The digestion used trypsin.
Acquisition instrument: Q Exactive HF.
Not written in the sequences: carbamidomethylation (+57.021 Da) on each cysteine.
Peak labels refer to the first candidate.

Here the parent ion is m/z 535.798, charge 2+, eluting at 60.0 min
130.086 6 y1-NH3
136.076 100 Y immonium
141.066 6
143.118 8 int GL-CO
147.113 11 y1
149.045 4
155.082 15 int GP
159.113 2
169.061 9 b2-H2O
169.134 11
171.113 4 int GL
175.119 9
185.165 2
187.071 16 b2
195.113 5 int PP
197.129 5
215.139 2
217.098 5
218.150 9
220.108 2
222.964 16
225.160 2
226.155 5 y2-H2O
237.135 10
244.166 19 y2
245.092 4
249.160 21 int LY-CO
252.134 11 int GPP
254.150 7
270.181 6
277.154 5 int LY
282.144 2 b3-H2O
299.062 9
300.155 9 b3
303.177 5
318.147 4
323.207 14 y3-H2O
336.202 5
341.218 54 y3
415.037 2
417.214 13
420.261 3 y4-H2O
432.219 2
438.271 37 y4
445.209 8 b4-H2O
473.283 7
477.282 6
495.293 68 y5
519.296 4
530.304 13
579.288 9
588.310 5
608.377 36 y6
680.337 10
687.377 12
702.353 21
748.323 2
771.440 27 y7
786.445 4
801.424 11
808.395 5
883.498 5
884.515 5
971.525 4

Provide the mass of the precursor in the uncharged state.
Mass (neutral) 1069.581 Da, computed as (m/z − 1.00728) × 2.

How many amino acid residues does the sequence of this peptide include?
10 amino acid residues.

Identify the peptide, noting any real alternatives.
  EGLYIGPPPK, probability 99%

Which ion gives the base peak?
The signal at m/z 136.076 is annotated Y immonium: the immonium ion of tyrosine.

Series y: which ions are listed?
y1, y2, y3, y4, y5, y6 and y7.